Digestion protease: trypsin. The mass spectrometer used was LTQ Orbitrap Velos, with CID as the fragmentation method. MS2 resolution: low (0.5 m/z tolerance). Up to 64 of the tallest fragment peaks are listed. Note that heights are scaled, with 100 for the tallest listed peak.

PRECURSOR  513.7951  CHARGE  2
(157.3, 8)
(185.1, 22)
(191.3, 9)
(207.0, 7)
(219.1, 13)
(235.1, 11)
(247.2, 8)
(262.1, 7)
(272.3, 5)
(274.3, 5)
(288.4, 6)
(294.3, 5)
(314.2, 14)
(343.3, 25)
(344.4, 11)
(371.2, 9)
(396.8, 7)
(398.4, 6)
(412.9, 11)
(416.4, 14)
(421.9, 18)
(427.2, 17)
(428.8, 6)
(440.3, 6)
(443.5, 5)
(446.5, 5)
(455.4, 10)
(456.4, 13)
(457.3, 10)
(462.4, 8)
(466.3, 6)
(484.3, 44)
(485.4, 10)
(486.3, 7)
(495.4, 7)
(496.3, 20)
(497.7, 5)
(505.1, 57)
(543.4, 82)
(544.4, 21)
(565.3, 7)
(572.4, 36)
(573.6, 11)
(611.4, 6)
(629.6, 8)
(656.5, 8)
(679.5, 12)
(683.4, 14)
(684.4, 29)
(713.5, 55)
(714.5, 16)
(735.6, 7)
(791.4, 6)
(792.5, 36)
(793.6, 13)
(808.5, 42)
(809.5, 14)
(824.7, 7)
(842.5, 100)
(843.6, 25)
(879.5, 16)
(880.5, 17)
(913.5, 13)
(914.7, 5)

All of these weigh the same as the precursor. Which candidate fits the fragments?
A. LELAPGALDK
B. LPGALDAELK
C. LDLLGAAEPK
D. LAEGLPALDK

LAEGLPALDK, option D.

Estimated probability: 99%
Matched peaks:
842.5	y8
543.4	y5
505.1	prec-H2O 2+
713.5	y7
484.3	b5
343.3	a4
843.6	y8 isotope
185.1	b2
544.4	y5 isotope
421.9	y8 2+
880.5	b9
714.5	y7 isotope
314.2	b3
913.5	y9
485.4	b5 isotope
371.2	b4
656.5	y6
157.3	a2
262.1	y2
466.3	b5-H2O
446.5	y4
272.3	y5 2+
914.7	y9 isotope